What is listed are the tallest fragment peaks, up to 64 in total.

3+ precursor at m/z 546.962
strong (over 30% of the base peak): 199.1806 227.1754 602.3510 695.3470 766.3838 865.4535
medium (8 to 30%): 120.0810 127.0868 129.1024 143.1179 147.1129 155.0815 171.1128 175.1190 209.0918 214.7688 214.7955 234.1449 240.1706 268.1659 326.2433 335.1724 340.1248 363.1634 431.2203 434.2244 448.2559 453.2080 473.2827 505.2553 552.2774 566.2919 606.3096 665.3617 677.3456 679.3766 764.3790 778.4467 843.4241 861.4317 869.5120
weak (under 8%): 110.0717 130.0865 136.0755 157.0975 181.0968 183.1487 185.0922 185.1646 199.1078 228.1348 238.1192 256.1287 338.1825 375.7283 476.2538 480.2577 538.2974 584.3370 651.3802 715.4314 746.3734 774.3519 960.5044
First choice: LLDSHLVPSATAAESK (secure, 99%)
Elemental formula: C71H119N19O25
Calculated mass: 1637.8625 Da
Bond coverage: 10 of 15
Peak identities: 147.1129 (y1 +K) | 234.1449 (y2 +S) | 434.2244 (y4 +AE) | 606.3096 (y6 +TA) | 677.3456 (y7 +A) | 764.3790 (y8 +S) | 861.4317 (y9 +P) | 431.2203 (y9(2+)) | 960.5044 (y10 +V) | 227.1754 (b2 +LL) | 566.2919 (b5 +DSH) | 679.3766 (b6 +L) | 778.4467 (b7 +V) | 129.1024 (y1-18) | 130.0865 (y1-17) | 746.3734 (y8-18) | 843.4241 (y9-18) | 199.1806 (a2) | 538.2974 (a5) | 651.3802 (a6) | 238.1192 (PSA-18 internal) | 256.1287 (PSA internal) | 338.1825 (SHL internal) | 340.1248 (DSH internal) | 453.2080 (LDSH internal) | 110.0717 (H immonium)
Looks chimeric with: LIVAGASAYAR, charge 2, m/z 546.32; its peaks: 175.1190 (y1) | 326.2433 (b3) | 480.2577 (y4) | 695.3470 (y7) | 766.3838 (y8) | 865.4535 (y9)

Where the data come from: In terms of species, the sample is from Brachypodium distachyon. Recorded for this sample: material: leaf; health: healthy; extract: co-immunoprecipitation eluate, in-gel trypsin digest. The peptides result from digestion with trypsin. Precursors were fragmented using HCD; instrument: Q Exactive HF.